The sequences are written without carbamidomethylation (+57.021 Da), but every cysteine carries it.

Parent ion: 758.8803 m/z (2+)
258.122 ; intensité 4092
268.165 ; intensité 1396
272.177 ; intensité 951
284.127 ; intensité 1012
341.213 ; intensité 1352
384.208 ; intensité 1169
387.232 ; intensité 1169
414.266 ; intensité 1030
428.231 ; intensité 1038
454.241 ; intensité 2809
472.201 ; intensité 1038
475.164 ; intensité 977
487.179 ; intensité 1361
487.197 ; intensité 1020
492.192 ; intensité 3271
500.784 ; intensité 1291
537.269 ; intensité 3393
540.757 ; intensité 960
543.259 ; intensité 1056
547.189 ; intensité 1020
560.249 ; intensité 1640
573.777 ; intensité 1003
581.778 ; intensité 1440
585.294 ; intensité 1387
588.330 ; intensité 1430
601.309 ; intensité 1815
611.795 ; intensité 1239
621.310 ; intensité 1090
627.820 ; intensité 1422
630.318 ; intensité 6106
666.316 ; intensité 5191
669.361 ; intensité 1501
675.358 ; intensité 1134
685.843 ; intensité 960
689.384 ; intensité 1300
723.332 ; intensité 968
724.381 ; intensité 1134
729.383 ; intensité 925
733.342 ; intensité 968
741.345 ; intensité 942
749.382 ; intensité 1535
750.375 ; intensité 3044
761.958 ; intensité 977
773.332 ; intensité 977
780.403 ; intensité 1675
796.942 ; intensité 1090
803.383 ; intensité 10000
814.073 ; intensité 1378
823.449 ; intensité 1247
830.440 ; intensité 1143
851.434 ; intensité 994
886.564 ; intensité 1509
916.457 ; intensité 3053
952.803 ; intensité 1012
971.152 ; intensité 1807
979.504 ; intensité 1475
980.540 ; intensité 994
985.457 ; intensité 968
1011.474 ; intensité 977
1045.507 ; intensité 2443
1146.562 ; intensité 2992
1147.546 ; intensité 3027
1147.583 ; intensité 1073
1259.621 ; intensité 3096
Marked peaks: 537.269 is y4; 666.316 is y5 +E; 803.383 is y6 +H; 916.457 is y7 +I; 1045.507 is y8 +E; 1146.562 is y9 +T; 573.777 is y9++; 1259.621 is y10 +L; 630.318 is y10++; 258.122 is b2 +AW; 601.309 is b5 +LTE; 851.434 is b7 +IH; 621.310 is y10-H2O++; 454.241 is b4-H2O; 750.375 is p-NH3++
Leading candidate: AWLTEIHEYAQR
Certainty: confident, 99%
Modified residues: none
Backbone bonds with an ion: 7 of 11
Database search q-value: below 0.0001

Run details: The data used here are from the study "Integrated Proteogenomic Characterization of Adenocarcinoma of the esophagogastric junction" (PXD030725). The sample under study is from Homo sapiens. Sample conditions: material: esophagogastric junction tissue. Protease: trypsin. The mass spectrometer used for acquisition was autoflex.